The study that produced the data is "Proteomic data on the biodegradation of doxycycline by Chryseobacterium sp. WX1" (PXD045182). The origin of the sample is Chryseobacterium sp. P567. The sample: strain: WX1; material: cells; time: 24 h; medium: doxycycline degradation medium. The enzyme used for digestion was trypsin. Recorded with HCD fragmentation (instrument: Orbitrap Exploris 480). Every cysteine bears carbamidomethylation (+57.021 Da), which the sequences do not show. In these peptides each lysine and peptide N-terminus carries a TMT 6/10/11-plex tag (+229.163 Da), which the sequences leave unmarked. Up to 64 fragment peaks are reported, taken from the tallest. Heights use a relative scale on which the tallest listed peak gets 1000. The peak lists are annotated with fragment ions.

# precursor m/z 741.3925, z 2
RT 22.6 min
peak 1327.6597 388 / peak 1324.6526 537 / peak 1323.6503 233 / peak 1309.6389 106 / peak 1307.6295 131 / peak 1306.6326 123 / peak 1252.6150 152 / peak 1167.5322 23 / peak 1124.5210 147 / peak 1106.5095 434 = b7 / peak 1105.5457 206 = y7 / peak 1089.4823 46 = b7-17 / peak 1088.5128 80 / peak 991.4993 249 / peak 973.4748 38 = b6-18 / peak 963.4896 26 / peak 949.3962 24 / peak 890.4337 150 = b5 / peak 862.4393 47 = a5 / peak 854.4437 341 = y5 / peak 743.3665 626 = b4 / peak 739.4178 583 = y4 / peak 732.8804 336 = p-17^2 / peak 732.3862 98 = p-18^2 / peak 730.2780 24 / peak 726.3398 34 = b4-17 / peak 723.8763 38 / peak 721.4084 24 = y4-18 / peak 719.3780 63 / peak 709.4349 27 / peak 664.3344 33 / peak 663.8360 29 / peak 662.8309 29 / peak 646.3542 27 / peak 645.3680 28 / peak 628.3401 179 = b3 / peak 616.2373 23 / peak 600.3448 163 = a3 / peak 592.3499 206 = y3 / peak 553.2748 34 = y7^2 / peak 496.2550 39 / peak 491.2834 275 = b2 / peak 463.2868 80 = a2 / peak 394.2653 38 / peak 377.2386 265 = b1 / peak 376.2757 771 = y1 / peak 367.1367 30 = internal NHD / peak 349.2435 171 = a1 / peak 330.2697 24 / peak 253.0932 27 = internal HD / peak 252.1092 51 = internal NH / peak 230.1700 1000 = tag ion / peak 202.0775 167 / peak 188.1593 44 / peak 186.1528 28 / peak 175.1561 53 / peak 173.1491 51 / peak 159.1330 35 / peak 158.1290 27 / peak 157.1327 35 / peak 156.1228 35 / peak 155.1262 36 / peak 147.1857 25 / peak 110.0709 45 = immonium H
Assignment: FNHDFTDK
Posterior probability: 99%
Also possible: -
PTMs: only the fixed ones; Chemical formula: C62[13C]8H102N14[15N]2O19; Calculated mass: 1480.7716 Da; Matched intensity: 66%; Order not fixed by the main ion series: T6-D7